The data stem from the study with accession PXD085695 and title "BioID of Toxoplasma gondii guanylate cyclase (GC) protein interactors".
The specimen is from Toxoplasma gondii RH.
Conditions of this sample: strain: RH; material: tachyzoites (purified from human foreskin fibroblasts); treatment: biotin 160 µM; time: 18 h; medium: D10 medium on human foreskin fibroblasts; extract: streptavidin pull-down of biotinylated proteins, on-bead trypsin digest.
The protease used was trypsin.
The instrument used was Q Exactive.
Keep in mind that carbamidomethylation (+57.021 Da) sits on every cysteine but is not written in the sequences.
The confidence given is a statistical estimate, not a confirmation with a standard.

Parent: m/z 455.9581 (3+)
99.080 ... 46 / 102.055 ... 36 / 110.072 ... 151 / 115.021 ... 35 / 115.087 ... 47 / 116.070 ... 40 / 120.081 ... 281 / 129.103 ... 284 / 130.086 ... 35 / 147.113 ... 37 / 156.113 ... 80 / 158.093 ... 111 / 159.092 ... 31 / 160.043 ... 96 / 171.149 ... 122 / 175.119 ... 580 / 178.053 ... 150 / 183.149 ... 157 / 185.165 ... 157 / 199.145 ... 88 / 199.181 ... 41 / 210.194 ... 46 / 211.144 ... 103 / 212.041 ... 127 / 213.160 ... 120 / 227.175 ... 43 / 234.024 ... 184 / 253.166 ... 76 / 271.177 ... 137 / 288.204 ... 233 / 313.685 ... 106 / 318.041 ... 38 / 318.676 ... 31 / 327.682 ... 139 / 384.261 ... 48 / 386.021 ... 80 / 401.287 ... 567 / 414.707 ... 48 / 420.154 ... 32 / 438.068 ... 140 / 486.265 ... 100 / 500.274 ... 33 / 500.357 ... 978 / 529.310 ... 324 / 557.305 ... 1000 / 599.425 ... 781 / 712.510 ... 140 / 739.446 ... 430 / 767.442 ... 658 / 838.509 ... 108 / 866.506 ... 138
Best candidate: LRESAPLVVLLR
Match confidence: 99%
Formula: C62H112N18O16
Theoretical neutral mass: 1364.8504 Da
Bond coverage: 8 of 11
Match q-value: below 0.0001
Taxon: Toxoplasma gondii
Observed mass: 1364.852 Da
Order taken from the database: L1-S4
Identified fragments:
ion	m/z
y1	175.119
y2	288.204
y3	401.287
y4	500.357
y5	599.425
y6	712.510
b4	486.265
b5	557.305
b6^2	327.682
b7	767.442
b8	866.506
y1-NH3	158.093
y2-NH3	271.177
y3-NH3	384.261
b2-NH3	253.166
b6-H2O^2	318.676
a5	529.310
a7	739.446
a8	838.509
int VV-CO	171.149
int PL-CO	183.149
int LV-CO	185.165
int VV	199.145
int LL-CO	199.181
int PL	211.144
int LV	213.160
int LL	227.175
E immonium	102.055